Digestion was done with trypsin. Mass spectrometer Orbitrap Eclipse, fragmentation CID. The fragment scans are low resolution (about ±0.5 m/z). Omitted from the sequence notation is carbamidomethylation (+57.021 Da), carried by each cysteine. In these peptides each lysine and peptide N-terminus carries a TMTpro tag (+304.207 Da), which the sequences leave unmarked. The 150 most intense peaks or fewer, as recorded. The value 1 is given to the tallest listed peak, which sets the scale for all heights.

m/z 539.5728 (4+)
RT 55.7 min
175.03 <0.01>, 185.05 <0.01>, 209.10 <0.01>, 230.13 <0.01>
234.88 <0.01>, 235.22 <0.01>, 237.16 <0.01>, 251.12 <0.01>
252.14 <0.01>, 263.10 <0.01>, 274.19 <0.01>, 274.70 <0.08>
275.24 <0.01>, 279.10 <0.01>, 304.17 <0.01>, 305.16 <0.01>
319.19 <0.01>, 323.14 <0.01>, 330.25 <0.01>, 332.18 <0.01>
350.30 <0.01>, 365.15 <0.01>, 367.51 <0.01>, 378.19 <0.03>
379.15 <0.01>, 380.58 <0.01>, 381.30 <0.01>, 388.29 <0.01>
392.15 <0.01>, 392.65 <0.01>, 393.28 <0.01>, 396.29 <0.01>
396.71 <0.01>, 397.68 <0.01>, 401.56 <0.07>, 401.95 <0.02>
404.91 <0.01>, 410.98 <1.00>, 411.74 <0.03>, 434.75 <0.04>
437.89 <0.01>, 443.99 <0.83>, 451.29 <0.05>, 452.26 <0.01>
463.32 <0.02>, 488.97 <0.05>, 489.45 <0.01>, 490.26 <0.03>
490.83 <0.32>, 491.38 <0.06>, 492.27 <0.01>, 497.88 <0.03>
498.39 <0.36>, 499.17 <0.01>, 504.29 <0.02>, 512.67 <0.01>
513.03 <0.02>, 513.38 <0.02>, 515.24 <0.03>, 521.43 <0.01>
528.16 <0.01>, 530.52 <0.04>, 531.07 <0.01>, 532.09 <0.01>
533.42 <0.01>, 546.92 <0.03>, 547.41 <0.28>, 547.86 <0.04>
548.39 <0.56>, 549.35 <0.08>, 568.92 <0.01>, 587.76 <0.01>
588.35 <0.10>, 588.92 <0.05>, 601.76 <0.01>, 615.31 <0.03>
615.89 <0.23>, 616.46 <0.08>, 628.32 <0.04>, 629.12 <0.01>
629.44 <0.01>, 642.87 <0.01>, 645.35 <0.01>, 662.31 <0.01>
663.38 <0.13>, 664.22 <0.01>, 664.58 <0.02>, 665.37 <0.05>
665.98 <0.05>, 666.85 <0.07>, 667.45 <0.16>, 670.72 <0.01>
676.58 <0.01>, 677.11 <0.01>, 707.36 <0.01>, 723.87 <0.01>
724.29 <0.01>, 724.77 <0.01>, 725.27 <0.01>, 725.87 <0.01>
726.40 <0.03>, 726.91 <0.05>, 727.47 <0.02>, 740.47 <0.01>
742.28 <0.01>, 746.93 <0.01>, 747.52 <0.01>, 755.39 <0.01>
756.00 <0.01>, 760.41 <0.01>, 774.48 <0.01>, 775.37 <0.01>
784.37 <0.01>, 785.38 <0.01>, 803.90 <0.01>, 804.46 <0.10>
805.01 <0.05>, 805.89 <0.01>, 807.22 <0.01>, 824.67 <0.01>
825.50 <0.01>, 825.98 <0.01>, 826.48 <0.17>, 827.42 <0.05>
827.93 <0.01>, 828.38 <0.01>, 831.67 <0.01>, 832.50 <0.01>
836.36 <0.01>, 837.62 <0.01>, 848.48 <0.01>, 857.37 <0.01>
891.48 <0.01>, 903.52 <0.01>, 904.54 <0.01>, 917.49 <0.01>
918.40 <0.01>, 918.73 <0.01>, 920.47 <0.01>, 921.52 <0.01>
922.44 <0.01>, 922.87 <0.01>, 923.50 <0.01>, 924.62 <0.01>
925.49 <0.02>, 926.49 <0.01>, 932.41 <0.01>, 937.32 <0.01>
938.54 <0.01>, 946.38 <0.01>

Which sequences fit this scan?
GKGEIHVYDPK 0.99

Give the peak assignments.
274.70  y(2)++
410.98  b(6)+++
443.99  b(7)+++
451.29  y(1)
452.26  y(1) isotope
463.32  y(5)++
490.83  b(4)++
498.39  b(8)+++
547.41  b(5)++
548.39  y(2)
549.35  y(2) isotope
588.35  y(7)++
615.89  b(6)++
663.38  y(3)
664.22  y(3) isotope
665.37  b(7)++
804.46  b(9)++
826.48  y(4)
827.42  y(4) isotope
925.49  y(5)
926.49  y(5) isotope

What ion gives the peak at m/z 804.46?
What appears at m/z 804.46 is b(9)++, namely the first 9 residues (GKGEIHVYD), charge 2+.

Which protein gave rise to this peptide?
ThuA domain-containing protein (J4032_14325, A0ABY3WPY3), residues 361 to 371 (not unique: other genes encoding it, 1).